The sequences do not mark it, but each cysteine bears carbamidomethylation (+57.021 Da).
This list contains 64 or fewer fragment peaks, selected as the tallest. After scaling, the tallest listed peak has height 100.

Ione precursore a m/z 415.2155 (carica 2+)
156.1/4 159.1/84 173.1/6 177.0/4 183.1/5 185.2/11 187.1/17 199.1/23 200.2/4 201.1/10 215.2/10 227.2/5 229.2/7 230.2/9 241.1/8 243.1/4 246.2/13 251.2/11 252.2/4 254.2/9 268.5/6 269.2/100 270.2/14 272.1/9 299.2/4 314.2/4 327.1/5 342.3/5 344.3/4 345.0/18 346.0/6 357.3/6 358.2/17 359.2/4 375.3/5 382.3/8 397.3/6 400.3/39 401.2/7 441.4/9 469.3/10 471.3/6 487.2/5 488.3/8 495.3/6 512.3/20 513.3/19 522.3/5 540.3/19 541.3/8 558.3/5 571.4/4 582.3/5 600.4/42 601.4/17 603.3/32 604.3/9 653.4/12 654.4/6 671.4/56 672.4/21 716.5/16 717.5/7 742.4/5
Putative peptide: SAASIMHL (confident, 99%)
Modified residues: none; Precursor mass error: +0.1 ppm; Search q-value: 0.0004; Residues whose order the peaks leave open: H7-L8
Labelled peaks:
* 269.2 = y2+
* 400.3 = y3+
* 513.3 = y4+
* 600.4 = y5+
* 671.4 = y6+
* 742.4 = y7+
* 159.1 = b2+
* 230.2 = b3+
* 251.2 = y2-H2O+
* 382.3 = y3-H2O+
* 495.3 = y4-H2O+
* 582.3 = y5-H2O+
* 653.4 = y6-H2O+
* 299.2 = b4-H2O+
* 401.2 = y3+ isotope
* 601.4 = y5+ isotope
* 654.4 = y6-H2O+ isotope
* 672.4 = y6+ isotope

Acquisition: Conditions of this sample: organism: enrichment culture (Acetobacterium wieringae and Comamonas sp.); material: cells; medium: H2/bicarbonate minimal medium; treatment: isoprene; time: 10 days. Digestion: trypsin. Instrument = Orbitrap Fusion Lumos; fragmentation = HCD. Expect fragment mass errors of up to 0.5 m/z.